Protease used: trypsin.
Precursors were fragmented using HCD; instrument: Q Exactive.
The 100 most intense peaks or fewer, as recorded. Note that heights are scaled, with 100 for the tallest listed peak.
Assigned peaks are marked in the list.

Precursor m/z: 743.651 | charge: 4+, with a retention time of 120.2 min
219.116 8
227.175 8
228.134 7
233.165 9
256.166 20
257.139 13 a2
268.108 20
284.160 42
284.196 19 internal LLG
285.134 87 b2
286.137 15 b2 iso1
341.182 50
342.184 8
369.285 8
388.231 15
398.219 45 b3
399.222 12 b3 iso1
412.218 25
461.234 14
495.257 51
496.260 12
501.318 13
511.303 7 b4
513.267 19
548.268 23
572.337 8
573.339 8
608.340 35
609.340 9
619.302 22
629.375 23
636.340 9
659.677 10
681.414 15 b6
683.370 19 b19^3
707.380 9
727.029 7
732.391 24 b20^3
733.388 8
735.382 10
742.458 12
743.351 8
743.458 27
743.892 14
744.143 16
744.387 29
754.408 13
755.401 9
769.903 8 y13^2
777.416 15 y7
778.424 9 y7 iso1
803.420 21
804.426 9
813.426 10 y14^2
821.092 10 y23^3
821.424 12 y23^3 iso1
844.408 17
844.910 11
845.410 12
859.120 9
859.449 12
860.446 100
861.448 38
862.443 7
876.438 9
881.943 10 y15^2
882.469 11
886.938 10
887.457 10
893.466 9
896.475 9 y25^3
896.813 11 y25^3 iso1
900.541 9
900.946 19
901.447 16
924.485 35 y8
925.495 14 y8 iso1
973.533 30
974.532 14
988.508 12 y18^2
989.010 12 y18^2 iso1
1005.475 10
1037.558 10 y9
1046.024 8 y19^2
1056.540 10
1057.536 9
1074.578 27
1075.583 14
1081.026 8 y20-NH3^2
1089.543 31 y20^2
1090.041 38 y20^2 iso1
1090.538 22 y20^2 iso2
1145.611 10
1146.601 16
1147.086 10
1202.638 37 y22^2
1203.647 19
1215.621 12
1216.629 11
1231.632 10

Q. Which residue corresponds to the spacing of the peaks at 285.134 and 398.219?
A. The residue matching the gap of 113.085 is leucine or isoleucine (L/I), residue mass 113.084.

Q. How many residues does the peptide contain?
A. A total of 27 residues.

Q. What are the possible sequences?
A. FHLLGLISDGGVHSHINHLFSMVEALK
Match confidence: 90%
Other candidates: none

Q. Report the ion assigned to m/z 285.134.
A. You are looking at b2 at m/z 285.134, which corresponds to the first 2 residues (FH), charge 1+.

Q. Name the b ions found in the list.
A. b2, b3, b4, b6, b19 and b20.

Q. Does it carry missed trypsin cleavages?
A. The peptide contains none.

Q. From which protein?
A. 2,3-bisphosphoglycerate-independent phosphoglycerate mutase (NEMVEDRAFT_v1g183697, A7RZB7), residues 115 to 141.